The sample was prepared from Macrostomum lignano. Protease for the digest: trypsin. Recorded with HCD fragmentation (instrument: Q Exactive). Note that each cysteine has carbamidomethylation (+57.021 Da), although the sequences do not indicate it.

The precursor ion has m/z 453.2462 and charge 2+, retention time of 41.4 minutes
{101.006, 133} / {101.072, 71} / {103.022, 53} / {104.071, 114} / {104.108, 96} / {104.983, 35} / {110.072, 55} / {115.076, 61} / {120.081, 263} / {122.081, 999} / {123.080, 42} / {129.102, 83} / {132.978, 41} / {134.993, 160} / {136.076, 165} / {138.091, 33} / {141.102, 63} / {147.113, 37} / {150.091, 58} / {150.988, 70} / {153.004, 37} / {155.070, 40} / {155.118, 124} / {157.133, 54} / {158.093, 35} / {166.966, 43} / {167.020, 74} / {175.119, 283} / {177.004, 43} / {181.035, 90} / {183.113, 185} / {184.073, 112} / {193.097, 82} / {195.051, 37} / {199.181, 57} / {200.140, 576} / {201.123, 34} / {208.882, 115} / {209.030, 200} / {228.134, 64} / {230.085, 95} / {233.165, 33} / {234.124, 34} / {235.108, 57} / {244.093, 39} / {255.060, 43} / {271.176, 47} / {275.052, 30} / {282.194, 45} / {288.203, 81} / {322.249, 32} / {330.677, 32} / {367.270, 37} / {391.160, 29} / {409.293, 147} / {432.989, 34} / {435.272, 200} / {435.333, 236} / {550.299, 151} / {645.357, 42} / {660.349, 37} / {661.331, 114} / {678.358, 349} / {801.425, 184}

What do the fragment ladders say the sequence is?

For precursor m/z 453.2462 and charge 2+: neutral mass 904.478 Da.

For the y series, read from the C-terminus and start from water plus a proton (19.018):
y1 175.119: +156.101 = R
y2 288.203: +113.084 = L/I
y3 435.272: +147.069 = F
y4 550.299: +115.027 = D
y5 678.358: +128.059 = Q
Last y ion to MH+: 227.13 = a gap that could be A + R, or L/I + N, or Q + V

Putting the steps together: [gap 227.13]QDFLR. This is not a full sequence. L stands for leucine or isoleucine, which have the same mass.

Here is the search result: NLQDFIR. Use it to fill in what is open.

NL accounts for the 227.13 gap (calc. 227.127).
Calculated mass 904.477 Da; observed 904.478 Da.

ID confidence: 0.99
Assignments: y(1) +R at 175.119, y(2) +I at 288.203, y(3) +F at 435.272, y(4) +D at 550.299, y(5) +Q at 678.358, b(2) +NL at 228.134, y(1)-NH3 at 158.093, y(2)-NH3 at 271.176, y(5)-H2O at 660.349, y(5)-NH3 at 661.331, y(5)-H2O++ at 330.677, a(2) at 200.140, internal QDF at 391.160, Q immonium at 101.072, F immonium at 120.081